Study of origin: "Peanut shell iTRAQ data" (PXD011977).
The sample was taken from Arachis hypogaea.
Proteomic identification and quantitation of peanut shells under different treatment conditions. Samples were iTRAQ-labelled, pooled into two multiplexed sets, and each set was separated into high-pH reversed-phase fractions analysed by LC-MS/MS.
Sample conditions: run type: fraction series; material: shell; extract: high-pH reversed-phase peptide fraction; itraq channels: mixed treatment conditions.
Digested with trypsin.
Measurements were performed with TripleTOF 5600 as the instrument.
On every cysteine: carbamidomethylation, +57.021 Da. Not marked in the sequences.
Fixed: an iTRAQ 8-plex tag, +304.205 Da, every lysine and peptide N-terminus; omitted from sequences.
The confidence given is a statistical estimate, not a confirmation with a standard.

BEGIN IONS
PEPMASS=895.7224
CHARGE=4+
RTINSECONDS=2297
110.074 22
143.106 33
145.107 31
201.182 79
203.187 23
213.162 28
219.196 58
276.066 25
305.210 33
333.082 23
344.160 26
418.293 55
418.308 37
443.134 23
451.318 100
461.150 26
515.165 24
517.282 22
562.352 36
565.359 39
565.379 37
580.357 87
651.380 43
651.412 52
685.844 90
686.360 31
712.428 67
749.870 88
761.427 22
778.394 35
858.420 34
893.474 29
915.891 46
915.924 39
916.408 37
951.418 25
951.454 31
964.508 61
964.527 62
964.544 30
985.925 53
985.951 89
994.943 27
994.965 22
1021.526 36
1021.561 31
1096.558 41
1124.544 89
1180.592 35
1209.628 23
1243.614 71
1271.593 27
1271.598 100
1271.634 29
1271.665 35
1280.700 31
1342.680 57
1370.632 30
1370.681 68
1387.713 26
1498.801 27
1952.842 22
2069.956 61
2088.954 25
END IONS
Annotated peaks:
451.318,y1
580.357,y2
964.544,y6
1021.561,y7
1209.628,y9
1280.700,y10
418.293,b1
565.359,b2
712.428,b3
964.527,b5
1124.544,b6
1271.634,b7
1370.681,b8
685.844,b8^2+
749.870,b9^2+
778.394,b10^2+
915.924,b12^2+
951.418,b13^2+
994.943,b14^2+
562.352,y2-H2O
761.427,y4-H2O
1096.558,y19-H2O^2+
985.951,b14-H2O^2+
2069.956,b15-H2O
1271.598,b20-NH3^2+
1243.614,a7
1342.680,a8
276.066,int(DC)
110.074,H immonium
305.210,whole tag
What it could be:
1. LFFHDCFVQGCDASVLVASTGANQAEK | 99%
Mods: only the fixed ones
Molecular formula: C143[13C]14H243N41[15N]2O48S2
Monoisotopic mass: 3578.7747 Da
Bonds covered: 18 of 26
Residues whose order the peaks leave open: H4-D5, C11-D12, V15-V17, S19-T20, A22-A25